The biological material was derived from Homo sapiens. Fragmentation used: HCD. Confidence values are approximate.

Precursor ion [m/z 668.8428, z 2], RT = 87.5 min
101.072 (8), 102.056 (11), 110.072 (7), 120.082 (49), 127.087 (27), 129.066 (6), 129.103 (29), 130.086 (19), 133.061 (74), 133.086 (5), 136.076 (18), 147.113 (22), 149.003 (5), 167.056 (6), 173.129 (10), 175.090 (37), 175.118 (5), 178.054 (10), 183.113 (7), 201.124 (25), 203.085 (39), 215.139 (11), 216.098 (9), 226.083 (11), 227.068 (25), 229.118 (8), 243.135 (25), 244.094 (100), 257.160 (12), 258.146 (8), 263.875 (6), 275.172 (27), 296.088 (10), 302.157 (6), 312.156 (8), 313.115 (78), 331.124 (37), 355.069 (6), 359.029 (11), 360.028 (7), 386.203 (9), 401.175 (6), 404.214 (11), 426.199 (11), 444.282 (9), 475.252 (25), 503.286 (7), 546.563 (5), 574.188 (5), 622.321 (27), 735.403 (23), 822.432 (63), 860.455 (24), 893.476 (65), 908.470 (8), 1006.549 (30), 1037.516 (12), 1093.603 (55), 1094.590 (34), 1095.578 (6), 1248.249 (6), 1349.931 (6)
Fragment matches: 147.11 [y1], 275.17 [y2], 404.21 [y3], 475.25 [y4], 622.32 [y5], 735.40 [y6], 822.43 [y7], 893.48 [y8], 1006.55 [y9], 1093.60 [y10], 244.09 [b2], 331.12 [b3], 129.10 [y1-H2O], 130.09 [y1-NH3], 257.16 [y2-H2O], 258.15 [y2-NH3], 386.20 [y3-H2O], 226.08 [b2-H2O], 227.07 [b2-NH3], 313.12 [b3-H2O], 426.20 [b4-H2O], 216.10 [a2], 173.13 [internal-SL-CO], 183.11 [internal-SL-H2O], 201.12 [internal-SL], 101.07 [imm(Q)], 102.06 [imm(E)], 120.08 [imm(F)]
First choice: DQSLASLFAEQK
P(correct): 99%
Lower-ranked matches: none in contention
Chemical formula: C58H93N15O21 | Calculated mass: 1335.6670 Da | Precursor error: +3.0 ppm | Cleavages seen: 10 of 11 | Protein match: Myb-binding protein 1A (MYBBP1A, Q9BQG0) | Position in protein: 790-801 | Taxon: Homo sapiens